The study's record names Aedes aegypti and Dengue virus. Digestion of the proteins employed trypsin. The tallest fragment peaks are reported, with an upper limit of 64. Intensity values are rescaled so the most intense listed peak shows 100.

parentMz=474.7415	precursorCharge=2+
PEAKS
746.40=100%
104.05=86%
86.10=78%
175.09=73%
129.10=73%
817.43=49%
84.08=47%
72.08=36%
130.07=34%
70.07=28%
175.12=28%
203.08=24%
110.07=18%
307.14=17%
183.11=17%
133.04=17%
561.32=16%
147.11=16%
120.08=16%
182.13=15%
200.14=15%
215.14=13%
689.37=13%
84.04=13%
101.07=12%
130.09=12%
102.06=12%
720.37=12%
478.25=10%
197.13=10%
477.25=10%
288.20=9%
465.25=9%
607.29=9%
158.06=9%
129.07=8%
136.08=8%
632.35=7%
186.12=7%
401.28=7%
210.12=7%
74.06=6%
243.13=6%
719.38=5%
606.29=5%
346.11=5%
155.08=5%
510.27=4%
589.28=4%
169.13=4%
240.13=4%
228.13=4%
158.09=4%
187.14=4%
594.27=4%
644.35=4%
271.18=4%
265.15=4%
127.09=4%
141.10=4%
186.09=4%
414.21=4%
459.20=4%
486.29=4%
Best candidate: MAGGAC(cam)ILR (99%)
Precursor error: +0.4 ppm; Explained intensity: 50%; Bond coverage: 8 of 8; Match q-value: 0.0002; Protein: Large ribosomal subunit protein uL15 (110677919, Q1HRP0); Species: Aedes aegypti; Stretches of unproven order: none
Explained peaks: imm. L/I 86.10, int. AG-CO 101.07, imm. M 104.05, int. AG 129.07, imm. C(cam) 133.04, y1-NH3 158.09, a2 175.09, y1 175.12, int. AGG 186.09, b2 203.08, y2-NH3 271.18, y2 288.20, int. GGAC(cam) 346.11, y3 401.28, y4 561.32, y5 632.35, y6 689.37, y7 746.40, y8 817.43